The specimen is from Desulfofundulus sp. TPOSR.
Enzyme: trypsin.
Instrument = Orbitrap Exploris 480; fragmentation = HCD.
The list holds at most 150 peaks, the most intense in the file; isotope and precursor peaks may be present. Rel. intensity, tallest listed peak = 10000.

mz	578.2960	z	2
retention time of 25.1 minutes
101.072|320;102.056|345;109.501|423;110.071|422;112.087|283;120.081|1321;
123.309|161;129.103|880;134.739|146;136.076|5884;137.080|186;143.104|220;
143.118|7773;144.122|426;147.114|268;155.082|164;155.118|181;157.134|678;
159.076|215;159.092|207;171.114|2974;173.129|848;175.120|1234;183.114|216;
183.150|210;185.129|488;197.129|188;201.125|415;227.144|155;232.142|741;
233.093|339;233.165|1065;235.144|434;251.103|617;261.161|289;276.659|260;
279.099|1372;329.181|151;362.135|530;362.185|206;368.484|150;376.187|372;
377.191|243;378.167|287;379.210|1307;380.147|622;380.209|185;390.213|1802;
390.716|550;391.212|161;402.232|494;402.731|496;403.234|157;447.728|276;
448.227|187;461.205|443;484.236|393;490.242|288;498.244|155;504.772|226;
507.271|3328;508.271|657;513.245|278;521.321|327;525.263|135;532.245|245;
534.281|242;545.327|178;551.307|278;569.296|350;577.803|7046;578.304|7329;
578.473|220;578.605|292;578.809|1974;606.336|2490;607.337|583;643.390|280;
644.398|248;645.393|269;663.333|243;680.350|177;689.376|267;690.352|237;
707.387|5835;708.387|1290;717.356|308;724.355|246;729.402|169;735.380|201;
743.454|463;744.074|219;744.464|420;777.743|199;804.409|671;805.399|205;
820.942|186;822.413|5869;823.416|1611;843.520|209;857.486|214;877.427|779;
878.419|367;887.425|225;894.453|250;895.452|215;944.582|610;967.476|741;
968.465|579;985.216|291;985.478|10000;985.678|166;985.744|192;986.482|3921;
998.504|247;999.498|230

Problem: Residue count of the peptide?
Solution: Length: 10 residues.

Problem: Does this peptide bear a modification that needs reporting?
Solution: Modifications to report: none.

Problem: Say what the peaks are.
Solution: y1 +R 175.120, y2 +G 232.142, y3 +F 379.210, y4 +Q 507.271, y5 +V 606.336, y6 +T 707.387, y7 +D 822.413, y8 +Y 985.478, b2 +AV 171.114, y3-NH3 362.185, y4-NH3 490.242, y6-H2O 689.376, y7-H2O 804.409, y8-H2O 967.476, y8-H2O++ 484.236, b5-H2O 532.245, a2 143.118, p-H2O++ 569.296, int. TV-CO 173.129, int. TV-H2O 183.114, int. TV 201.125, int. YD-CO 251.103, int. YD 279.099, int. TVQ 329.181, int. YDT-H2O 362.135, int. VYD 378.167, int. YDT 380.147, immonium Q 101.072, immonium R-NH3 112.087, immonium F 120.081, immonium Y 136.076, immonium Y isotope 137.080, a2 isotope 144.122, y4 isotope 508.271, y5 isotope 607.337, y6 isotope 708.387, y7 isotope 823.416, y8 isotope 986.482

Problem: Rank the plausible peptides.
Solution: AVYDTVQFGR
Reliability: 0.99

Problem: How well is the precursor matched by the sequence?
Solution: Error in ppm: +4.7 (calculated m/z 578.2933).

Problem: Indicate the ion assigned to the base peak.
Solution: The peak at m/z 985.478 is y8: the last 8 residues (YDTVQFGR), charge 1+.

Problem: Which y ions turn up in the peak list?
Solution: y1, y2, y3, y4, y5, y6, y7 and y8.

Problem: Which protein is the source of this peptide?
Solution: Polyamine aminopropyltransferase (speE, A0A1M6L4E5, Desulfofundulus thermosubterraneus), residues 34 to 43.